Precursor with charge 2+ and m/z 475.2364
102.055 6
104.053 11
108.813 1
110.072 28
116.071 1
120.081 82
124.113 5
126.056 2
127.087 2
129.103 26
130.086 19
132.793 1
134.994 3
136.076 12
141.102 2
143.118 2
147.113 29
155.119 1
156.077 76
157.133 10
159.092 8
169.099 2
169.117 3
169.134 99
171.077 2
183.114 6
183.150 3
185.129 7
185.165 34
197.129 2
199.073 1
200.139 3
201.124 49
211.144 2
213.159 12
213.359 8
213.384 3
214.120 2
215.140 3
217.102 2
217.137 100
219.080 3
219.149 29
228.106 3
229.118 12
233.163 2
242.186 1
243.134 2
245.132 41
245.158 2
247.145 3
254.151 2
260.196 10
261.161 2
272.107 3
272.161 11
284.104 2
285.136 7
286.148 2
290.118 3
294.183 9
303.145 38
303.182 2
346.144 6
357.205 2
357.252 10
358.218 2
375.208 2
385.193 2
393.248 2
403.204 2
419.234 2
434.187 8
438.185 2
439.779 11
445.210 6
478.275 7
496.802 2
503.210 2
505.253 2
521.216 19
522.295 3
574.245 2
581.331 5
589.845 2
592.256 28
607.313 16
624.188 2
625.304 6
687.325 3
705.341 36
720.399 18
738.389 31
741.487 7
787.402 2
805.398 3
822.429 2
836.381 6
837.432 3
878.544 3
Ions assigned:
ion	m/z
y1	156.077
y2	303.145
y3	434.187
y4	521.216
y5	592.256
y6	705.341
y7	836.381
b2	245.132
b3	358.218
y2-H2O	285.136
y4-H2O	503.210
y5-H2O	574.245
y6-H2O	687.325
a2	217.137
LA-CO internal	157.133
LA internal	185.129
SM internal	219.080
LAS-H2O internal	254.151
ASM-H2O internal	272.107
LAS internal	272.161
ASM internal	290.118
MLAS internal	403.204
immonium M	104.053
immonium H	110.072
immonium F	120.081
Putative peptide: LMLASMFH (almost certain, 99%)
Modified residues: none
Chemical formula: C43H68N10O10S2
Matched intensity: 47%
Bonds covered: 7 of 7
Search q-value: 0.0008
Order not shown by the fragments: none

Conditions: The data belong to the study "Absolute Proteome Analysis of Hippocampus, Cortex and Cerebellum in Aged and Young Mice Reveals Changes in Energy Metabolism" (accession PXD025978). This one is from Mus musculus. Recorded for this sample: strain: C57BL/10J; extract: SDS lysate, MED FASP LysC and trypsin digest. The enzyme used for digestion was trypsin. The instrument was Q Exactive HF, and the fragmentation method was HCD.